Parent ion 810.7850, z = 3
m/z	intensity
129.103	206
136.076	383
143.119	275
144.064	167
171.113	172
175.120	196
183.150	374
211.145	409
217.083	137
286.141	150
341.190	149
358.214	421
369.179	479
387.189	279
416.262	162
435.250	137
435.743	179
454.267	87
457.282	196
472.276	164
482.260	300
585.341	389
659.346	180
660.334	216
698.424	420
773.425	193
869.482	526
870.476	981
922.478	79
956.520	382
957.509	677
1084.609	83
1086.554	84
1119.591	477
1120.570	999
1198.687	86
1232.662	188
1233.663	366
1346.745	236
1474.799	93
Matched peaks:
- 175.120: y1 +R
- 416.262: y3 +IQ
- 660.334: y5 +EN[+0.9840]
- 773.425: y6 +I
- 870.476: y7 +P
- 435.743: y7^2+
- 957.509: y8 +S
- 1120.570: y9 +Y
- 1233.663: y10 +L
- 1346.745: y11 +L
- 1474.799: y12 +Q
- 171.113: b2 +GL
- 286.141: b3 +N[+0.9840]
- 387.189: b4 +T
- 1084.609: b10
- 369.179: b4-H2O
- 482.260: b5-H2O
- 143.119: a2
- 183.150: int. IP-CO
- 211.145: int. IP
- 217.083: int. N[+0.9840]T
- 358.214: int. PLF
- 457.282: int. PLFV
- 585.341: int. PLFVQ
- 698.424: int. PLFVQL
- 136.076: Y immonium
Proposed peptide: GLN[+0.9840]TIPLFVQLLYSPIEN[+0.9840]IQR, probability 95%
Modified residues: deamidation on N3 and deamidation on N18 | Calculated mass: 2429.3206 Da | Precursor mass error: +5.2 ppm | Explained intensity: 75% | Cleavages seen: 13 of 20 | Protein match: Catenin beta-1 (CTNNB1, P35222) | Organism: Homo sapiens | Residues whose order the peaks leave open: G1-L2, I5-V9, E17-N18, I19-Q20

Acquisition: The biological material was derived from Homo sapiens. Experimental condition: material: lens fiber cells; extract: urea-insoluble fraction; lens region: outer nucleus. Proteins were cut into peptides with trypsin. The peptide ions were fragmented by HCD; the mass spectrometer was Q Exactive.